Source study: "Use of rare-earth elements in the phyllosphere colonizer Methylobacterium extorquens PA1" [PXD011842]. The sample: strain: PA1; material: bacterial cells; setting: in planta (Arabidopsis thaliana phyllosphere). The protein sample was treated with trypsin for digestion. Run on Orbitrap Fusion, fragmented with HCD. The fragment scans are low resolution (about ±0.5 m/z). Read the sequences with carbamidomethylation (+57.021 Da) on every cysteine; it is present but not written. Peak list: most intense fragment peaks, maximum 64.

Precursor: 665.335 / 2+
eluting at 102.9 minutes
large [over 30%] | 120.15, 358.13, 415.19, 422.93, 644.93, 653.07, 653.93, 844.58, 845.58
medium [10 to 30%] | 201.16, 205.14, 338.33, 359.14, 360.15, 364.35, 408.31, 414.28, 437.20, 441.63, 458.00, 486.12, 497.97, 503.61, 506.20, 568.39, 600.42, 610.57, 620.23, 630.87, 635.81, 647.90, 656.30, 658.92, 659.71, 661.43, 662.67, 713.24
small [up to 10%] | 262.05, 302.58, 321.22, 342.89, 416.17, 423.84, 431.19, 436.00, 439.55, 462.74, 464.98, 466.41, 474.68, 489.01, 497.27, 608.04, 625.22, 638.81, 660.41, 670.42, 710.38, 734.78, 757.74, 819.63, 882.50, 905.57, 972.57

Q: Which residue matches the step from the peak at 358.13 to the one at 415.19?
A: The residue mass of glycine (G) is 57.02, which matches the gap of 57.06.

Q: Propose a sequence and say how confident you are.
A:
#1 (pyro)-QVFGAPFYVYR	very high, 99%

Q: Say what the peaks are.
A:
120.15  Imm-F
321.22  y2-NH3+
338.33  y2+
358.13  b3+
359.14  b3+ iso1
415.19  b4+
416.17  b4+ iso1
422.93  y6++
437.20  y3+
600.42  y4+
656.30  precursor-H2O++
844.58  y6+
845.58  y6+ iso1
972.57  y8+